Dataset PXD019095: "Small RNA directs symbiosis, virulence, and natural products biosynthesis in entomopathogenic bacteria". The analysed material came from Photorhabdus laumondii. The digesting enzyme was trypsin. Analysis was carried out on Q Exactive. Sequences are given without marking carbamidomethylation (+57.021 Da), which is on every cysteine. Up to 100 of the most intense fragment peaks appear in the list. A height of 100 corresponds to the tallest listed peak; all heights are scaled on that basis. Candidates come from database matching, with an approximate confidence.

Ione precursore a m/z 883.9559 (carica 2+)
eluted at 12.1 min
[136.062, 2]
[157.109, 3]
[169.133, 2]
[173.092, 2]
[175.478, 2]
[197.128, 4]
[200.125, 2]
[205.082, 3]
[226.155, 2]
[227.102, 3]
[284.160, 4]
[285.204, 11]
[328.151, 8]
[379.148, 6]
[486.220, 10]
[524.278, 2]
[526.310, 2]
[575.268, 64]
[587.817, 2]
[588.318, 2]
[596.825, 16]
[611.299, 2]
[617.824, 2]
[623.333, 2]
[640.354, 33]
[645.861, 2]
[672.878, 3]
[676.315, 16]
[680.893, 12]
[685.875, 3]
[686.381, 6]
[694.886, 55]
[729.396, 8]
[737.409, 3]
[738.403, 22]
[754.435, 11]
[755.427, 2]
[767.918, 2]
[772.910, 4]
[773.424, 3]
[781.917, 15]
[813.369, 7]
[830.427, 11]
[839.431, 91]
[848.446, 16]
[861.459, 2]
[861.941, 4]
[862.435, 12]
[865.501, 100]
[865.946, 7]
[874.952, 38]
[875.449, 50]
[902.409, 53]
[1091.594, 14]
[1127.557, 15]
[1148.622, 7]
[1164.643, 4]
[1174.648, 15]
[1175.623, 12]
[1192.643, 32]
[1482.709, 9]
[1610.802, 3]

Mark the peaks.
205.082  y2 +DA
379.148  y4 +SS
575.268  y6 +PV
676.315  y7 +T
902.409  y9 +PE
1127.557  y11 +PK
1482.709  y15
1610.802  y16 +K
285.204  b2 +RK
526.310  b5 +PSG
640.354  b6 +N
737.409  b7 +P
865.501  b8 +K
1091.594  b10 +PE
1192.643  b11 +T
596.825  b11++
694.886  b13++ +PV
738.403  b14++ +S
781.917  b15++ +S
839.431  b16++ +D
1175.623  b11-NH3
587.817  b11-H2O++
588.318  b11-NH3++
685.875  b13-H2O++
729.396  b14-H2O++
772.910  b15-H2O++
830.427  b16-H2O++
1164.643  a11
874.952  p-H2O++
875.449  p-NH3++
169.133  int PV-CO
197.128  int PV
226.155  int KP
227.102  int PE
284.160  int PVS
328.151  int PET
486.220  int PVSSD
524.278  int PETPV
611.299  int PETPVS
773.424  b15-H2O++ 13C

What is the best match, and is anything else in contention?
RKPSGNPKPETPVSSDA (0.99)

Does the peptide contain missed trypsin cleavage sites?
1 found, after R1.

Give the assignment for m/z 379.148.
The ion at m/z 379.148 is y4, corresponding to the last 4 residues (SSDA), charge 1+.

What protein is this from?
ATP-dependent RNA helicase SrmB (srmB, A0A6L9JNU2), residues 429 to 445.

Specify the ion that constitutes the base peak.
m/z 865.501 is b8: the first 8 residues (RKPSGNPK), charge 1+.